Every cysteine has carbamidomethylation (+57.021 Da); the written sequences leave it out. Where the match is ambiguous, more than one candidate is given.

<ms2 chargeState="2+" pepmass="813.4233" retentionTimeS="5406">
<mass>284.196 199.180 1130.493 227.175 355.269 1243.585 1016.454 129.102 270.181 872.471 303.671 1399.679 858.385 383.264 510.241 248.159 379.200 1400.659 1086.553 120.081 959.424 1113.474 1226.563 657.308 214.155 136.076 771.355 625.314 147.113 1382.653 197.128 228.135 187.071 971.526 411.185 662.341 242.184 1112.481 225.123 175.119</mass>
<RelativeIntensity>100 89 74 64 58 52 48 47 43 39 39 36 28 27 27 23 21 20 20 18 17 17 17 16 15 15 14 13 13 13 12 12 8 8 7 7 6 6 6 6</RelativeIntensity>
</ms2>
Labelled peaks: 147.113 = y1, 248.159 = y2, 379.200 = y3, 510.241 = y4, 657.308 = y5, 771.355 = y6, 858.385 = y7, 959.424 = y8, 1016.454 = y9, 1130.493 = y10, 1243.585 = y11, 1399.679 = y13, 227.175 = b2, 284.196 = b3, 383.264 = b4, 129.102 = y1-H2O, 1112.481 = y10-H2O, 1113.474 = y10-NH3, 1226.563 = y11-NH3, 1382.653 = y13-NH3, 199.180 = a2, 355.269 = a4, 228.135 = internal LN, 270.181 = internal LGV, 120.081 = imm F
Leading candidate: ILGVLNGTSNFMMTK (0.99)
Modified residues: none
Calculated mass: 1624.8317 Da
Mass error: +0.2 ppm
Backbone bonds with an ion: 13 of 14
Organism: Streptococcus mutans
Observed mass: 1624.832 Da
Order not fixed by the main ion series: none

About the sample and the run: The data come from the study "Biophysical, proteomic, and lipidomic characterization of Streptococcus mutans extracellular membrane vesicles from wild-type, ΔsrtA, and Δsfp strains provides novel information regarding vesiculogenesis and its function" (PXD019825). The biological source of the sample is Streptococcus mutans serotype C. Experimental condition: material: cytoplasmic membrane; medium: Terleckyj defined medium; genotype: wild type. Proteins were subjected to digestion with trypsin. The instrument in this experiment was Q Exactive HF.